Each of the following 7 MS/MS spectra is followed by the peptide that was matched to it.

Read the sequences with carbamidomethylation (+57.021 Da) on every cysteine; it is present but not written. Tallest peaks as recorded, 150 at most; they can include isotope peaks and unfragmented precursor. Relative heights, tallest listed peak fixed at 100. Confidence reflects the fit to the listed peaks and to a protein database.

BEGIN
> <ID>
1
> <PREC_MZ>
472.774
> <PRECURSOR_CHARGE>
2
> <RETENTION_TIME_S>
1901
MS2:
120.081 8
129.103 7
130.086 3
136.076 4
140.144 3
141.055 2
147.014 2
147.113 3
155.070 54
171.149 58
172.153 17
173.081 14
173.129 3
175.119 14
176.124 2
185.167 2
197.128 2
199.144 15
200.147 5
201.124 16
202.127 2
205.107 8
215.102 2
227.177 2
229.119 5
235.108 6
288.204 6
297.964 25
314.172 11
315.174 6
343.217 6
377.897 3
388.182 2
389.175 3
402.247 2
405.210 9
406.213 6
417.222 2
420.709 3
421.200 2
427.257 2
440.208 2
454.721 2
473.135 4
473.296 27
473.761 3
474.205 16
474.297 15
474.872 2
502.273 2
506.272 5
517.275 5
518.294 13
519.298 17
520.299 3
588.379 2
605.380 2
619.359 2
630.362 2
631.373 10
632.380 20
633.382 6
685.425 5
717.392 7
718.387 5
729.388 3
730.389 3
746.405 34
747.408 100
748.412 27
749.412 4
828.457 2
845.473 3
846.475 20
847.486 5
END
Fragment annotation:
mz,ion
175.119,y1
405.210,y3
518.294,y4
631.373,y5
746.405,y6
845.473,y7
199.144,b2
314.172,b3
427.257,b4
388.182,y3-NH3
171.149,a2
172.153,a2 iso1
176.124,y1 iso1
200.147,b2 iso1
Candidates, best first:
1. VVDLLTER (0.99)
Modified residues: none
Cleavages seen: 6 of 7
Neutral mass: 943.533 Da

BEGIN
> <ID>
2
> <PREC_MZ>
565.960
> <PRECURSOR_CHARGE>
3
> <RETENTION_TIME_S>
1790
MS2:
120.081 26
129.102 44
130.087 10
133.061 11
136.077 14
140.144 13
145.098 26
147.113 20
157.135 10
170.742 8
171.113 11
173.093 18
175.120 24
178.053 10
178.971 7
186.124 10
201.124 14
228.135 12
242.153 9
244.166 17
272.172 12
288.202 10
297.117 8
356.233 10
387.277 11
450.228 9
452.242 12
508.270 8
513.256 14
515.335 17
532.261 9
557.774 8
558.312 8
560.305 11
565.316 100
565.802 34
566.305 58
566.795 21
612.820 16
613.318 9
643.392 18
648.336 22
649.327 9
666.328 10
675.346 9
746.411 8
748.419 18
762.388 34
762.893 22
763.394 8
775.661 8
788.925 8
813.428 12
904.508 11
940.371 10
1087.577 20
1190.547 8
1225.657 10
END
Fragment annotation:
mz,ion
175.120,y1
288.202,y2
387.277,y3
515.335,y4
643.392,y5
1087.577,y9
612.820,y10^2+
648.336,y11^2+
762.388,y13^2+
173.093,b2
145.098,a2
613.318,y10^2+ iso1
762.893,y13^2+ iso1
763.394,y13^2+ iso2
Candidates, best first:
1. ATDIAHNCGLQQVLR (0.99)
Modified residues: only the fixed ones
Cleavages seen: 9 of 14
Neutral mass: 1694.858 Da

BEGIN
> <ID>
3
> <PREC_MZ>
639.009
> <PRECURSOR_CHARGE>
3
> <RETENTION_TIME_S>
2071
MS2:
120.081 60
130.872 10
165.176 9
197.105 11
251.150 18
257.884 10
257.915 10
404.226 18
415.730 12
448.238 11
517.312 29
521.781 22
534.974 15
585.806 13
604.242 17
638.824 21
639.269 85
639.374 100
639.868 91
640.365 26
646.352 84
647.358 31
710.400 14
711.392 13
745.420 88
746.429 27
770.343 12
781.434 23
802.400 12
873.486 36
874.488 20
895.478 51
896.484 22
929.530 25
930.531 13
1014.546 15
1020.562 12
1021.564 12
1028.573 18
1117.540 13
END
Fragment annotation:
mz,ion
404.226,y3
517.312,y4
646.352,y5
745.420,y6
873.486,y7
1020.562,y8
710.400,b8
781.434,b9
895.478,b10
448.238,b10^2+
521.781,b11^2+
585.806,b12^2+
197.105,b2-NH3
120.081,imm(F)
647.358,y5 iso1
746.429,y6 iso1
874.488,y7 iso1
896.484,b10 iso1
1021.564,y8 iso1
Candidates, best first:
1. GRPGLGTAANFQVEIQTR (0.90)
Modified residues: none
Cleavages seen: 8 of 17
Neutral mass: 1914.005 Da

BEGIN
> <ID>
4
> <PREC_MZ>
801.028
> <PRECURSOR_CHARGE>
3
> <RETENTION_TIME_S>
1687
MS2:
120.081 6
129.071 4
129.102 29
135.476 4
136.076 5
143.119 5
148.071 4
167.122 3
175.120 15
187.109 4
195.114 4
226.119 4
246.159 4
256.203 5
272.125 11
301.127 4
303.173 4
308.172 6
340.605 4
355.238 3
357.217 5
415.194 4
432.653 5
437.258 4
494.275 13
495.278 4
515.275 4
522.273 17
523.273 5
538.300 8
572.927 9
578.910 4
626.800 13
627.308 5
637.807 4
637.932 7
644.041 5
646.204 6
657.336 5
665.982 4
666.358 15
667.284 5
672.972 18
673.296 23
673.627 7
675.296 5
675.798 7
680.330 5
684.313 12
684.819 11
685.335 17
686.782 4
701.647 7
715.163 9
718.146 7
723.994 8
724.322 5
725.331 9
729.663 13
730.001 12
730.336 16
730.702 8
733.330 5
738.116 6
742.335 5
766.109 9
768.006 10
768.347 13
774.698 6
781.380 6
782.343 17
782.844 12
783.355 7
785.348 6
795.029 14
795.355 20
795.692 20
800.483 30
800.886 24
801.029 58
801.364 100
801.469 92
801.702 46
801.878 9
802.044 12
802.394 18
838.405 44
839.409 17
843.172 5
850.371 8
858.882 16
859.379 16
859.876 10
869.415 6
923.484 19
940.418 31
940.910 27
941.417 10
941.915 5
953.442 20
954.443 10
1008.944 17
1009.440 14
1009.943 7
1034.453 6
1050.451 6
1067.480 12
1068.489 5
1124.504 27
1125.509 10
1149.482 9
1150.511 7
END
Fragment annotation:
mz,ion
175.120,y1
437.258,y3
538.300,y4
666.358,y5
781.380,y6
838.405,y7
953.442,y8
1067.480,y9
1124.504,y10
626.800,y11^2+
684.313,y12^2+
785.348,y14^2+
858.882,y15^2+
940.418,y16^2+
1008.944,y17^2+
729.663,y19^3+
768.006,y20^3+
272.125,b3
522.273,b5
685.335,b6
1034.453,b9
1149.482,b10
782.343,b14^2+
1050.451,y9-NH3
675.798,y12-NH3^2+
850.371,y15-NH3^2+
187.109,a2
494.275,a5
657.336,a6
795.029,p-H2O^3+
801.029,p^3+
308.172,int(GLH)
415.194,int(DKGN)
120.081,imm(F)
136.076,imm(Y)
495.278,a5 iso1
523.273,b5 iso1
684.819,y12^2+ iso1
730.001,y19^3+ iso1
730.336,y19^3+ iso2
768.347,y20^3+ iso1
782.844,b14^2+ iso1
801.364,p^3+ iso1
801.702,p^3+ iso2
802.044,p^3+ iso3
839.409,y7 iso1
859.379,y15^2+ iso1
859.876,y15^2+ iso2
954.443,y8 iso1
1009.440,y17^2+ iso1
1009.943,y17^2+ iso2
1068.489,y9 iso1
1125.509,y10 iso1
Candidates, best first:
1. VDGLHYFSDDKGNDGDQTYVR (0.99)
Modified residues: none
Cleavages seen: 18 of 20
Neutral mass: 2400.062 Da

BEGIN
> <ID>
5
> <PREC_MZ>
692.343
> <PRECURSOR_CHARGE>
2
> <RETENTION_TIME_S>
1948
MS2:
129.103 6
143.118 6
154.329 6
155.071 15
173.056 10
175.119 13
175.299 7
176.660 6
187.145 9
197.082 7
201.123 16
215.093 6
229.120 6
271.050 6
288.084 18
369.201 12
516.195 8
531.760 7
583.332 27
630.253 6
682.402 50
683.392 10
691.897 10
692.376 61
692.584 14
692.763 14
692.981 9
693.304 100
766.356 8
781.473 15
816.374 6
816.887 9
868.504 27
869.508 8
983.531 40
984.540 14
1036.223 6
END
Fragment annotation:
mz,ion
175.119,y1
369.201,y3
583.332,y5
682.402,y6
781.473,y7
868.504,y8
983.531,y9
173.056,b2
288.084,b3
516.195,b5
201.123,int(VT)
229.120,int(DL)
869.508,y8 iso1
984.540,y9 iso1
Candidates, best first:
1. GDDLDSVVTLGHR (0.99)
Modified residues: none
Cleavages seen: 9 of 12
Neutral mass: 1382.671 Da

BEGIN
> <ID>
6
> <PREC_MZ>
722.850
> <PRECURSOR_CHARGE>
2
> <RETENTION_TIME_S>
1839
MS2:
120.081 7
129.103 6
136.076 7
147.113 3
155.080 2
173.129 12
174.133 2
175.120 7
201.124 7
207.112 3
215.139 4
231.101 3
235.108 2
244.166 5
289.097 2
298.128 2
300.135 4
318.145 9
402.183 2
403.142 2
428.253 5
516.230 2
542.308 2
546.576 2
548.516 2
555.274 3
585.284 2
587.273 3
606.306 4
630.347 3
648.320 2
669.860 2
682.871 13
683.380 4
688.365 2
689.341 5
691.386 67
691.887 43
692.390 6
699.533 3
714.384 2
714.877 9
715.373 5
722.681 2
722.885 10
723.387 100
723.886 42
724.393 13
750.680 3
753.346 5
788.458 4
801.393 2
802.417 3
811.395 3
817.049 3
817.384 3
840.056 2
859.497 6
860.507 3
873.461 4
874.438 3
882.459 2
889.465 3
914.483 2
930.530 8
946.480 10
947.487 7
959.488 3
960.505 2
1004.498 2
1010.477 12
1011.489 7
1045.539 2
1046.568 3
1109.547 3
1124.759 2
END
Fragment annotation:
mz,ion
175.120,y1
606.306,y5
753.346,y6
1109.547,y10
555.274,y10^2+
235.108,b2
1010.477,b10
542.308,y5-CH4SO
689.341,y6-CH4SO
889.465,y8-CH4SO
946.480,y9-CH4SO
318.145,b3-H2O
207.112,a2
120.081,imm(F)
947.487,y9-CH4SO iso1
1011.489,b10 iso1
Candidates, best first:
1. FSTVGSLM[Oxidation]GNLM[Oxidation]R (0.99)
Modified residues: oxidation on M8 and oxidation on M12
Cleavages seen: 6 of 12
Neutral mass: 1443.685 Da

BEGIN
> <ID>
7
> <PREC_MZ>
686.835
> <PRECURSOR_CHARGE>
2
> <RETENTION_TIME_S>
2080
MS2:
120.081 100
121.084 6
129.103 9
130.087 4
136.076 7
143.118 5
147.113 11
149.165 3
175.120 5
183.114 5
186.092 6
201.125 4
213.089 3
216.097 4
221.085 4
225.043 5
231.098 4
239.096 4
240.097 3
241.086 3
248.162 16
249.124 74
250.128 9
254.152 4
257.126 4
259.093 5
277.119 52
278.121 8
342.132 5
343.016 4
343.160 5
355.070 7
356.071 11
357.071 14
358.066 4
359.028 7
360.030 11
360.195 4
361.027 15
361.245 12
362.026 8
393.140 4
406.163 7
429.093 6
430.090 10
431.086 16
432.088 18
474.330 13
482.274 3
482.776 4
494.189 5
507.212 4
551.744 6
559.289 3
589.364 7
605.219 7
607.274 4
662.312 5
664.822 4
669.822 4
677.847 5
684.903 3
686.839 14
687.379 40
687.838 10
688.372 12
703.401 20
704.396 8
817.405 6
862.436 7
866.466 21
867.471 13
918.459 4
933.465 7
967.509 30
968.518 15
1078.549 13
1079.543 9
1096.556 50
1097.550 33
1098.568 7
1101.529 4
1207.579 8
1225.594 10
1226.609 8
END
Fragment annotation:
mz,ion
147.113,y1
248.162,y2
361.245,y3
474.330,y4
589.364,y5
703.401,y6
866.466,y7
967.509,y8
1096.556,y9
1225.594,y10
277.119,b2
406.163,b3
507.212,b4
129.103,y1-H2O
130.087,y1-NH3
1078.549,y9-H2O
1207.579,y10-H2O
249.124,a2
686.839,p^2+
213.089,int(ET-H2O)
231.098,int(ET)
259.093,int(EE)
343.160,int(NDL)
393.140,int(YND)
494.189,int(TYND)
120.081,imm(F)
136.076,imm(Y)
121.084,imm(F) iso1
250.128,a2 iso1
278.121,b2 iso1
867.471,y7 iso1
968.518,y8 iso1
1079.543,y9-H2O iso1
1097.550,y9 iso1
Candidates, best first:
1. FEETYNDLLTK (0.99)
Modified residues: none
Cleavages seen: 10 of 10
Neutral mass: 1371.655 Da

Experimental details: Protease for the digest: trypsin. Spectra from LTQ Orbitrap Elite, fragmentation method HCD.